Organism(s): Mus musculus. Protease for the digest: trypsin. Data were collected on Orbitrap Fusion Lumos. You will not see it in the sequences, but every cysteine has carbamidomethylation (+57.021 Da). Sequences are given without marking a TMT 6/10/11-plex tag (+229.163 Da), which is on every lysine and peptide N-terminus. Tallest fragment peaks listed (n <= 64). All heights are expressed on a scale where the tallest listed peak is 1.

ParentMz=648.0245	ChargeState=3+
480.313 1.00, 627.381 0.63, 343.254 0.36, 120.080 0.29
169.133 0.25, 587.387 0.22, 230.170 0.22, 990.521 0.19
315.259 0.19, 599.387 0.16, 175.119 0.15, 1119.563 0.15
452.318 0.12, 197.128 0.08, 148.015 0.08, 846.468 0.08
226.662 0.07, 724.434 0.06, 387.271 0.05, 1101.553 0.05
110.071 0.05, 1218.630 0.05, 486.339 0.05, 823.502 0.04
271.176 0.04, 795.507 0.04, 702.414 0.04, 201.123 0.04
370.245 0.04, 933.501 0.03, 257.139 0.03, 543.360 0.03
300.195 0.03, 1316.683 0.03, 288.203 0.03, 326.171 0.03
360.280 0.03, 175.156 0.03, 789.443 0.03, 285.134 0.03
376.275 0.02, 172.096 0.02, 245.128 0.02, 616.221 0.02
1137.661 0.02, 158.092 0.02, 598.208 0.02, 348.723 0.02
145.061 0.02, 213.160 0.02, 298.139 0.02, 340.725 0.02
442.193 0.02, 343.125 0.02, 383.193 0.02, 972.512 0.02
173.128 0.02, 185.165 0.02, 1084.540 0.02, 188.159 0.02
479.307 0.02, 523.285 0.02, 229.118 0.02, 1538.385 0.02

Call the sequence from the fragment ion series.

Precursor: m/z 648.0245; charge: 3+; neutral mass: 1941.052 Da.

Reading from the C-terminal end, the y series starts at water plus a proton (19.018):
y1 175.119: +156.101 = R
y2 288.203: +113.084 = L/I
y3 387.271: +99.068 = V
y4 486.339: +99.068 = V
y5 587.387: +101.048 = T
y6 702.414: +115.027 = D
y7 789.443: +87.029 = S
y8 846.468: +57.025 = G
y9 933.501: +87.033 = S
y10 990.521: +57.020 = G
y11 1119.563: +129.042 = E
y12 1218.630: +99.067 = V
Step from the final y ion to the whole peptide (MH+): 723.43 = a gap, not read here

For the b series, read from the N-terminus and start from a proton (1.007):
b1 343.254: +342.247 = L/I with the terminal +229.16
b2 480.313: +137.059 = H
b3 627.381: +147.068 = F
b4 724.434: +97.053 = P
b5 823.502: +99.068 = V

Answer: the peptide is IHFPVEGSGSDTVVIR, with calculated mass 1941.052 Da. Caveat: nothing in these steps tells L from I.

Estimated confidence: high, 99%
Interpreted peaks: 175.119 = y1, 288.203 = y2, 387.271 = y3, 486.339 = y4, 587.387 = y5, 702.414 = y6, 789.443 = y7, 846.468 = y8, 933.501 = y9, 990.521 = y10, 1119.563 = y11, 1218.630 = y12, 343.254 = b1, 480.313 = b2, 627.381 = b3, 724.434 = b4, 823.502 = b5, 158.092 = y1-17, 271.176 = y2-17, 370.245 = y3-17, 972.512 = y10-18, 1101.553 = y11-18, 315.259 = a1, 452.318 = a2, 599.387 = a3, 795.507 = a5, 145.061 = int(GS), 169.133 = int(PV-28), 173.128 = int(TV-28), 185.165 = int(VI-28), 197.128 = int(PV), 201.123 = int(TV), 213.160 = int(VI), 229.118 = int(VE), 245.128 = int(FP), 257.139 = int(HF-28), 285.134 = int(HF), 326.171 = int(PVE), 383.193 = int(PVEG), 110.071 = Imm-H, 120.080 = Imm-F, 230.170 = intact tag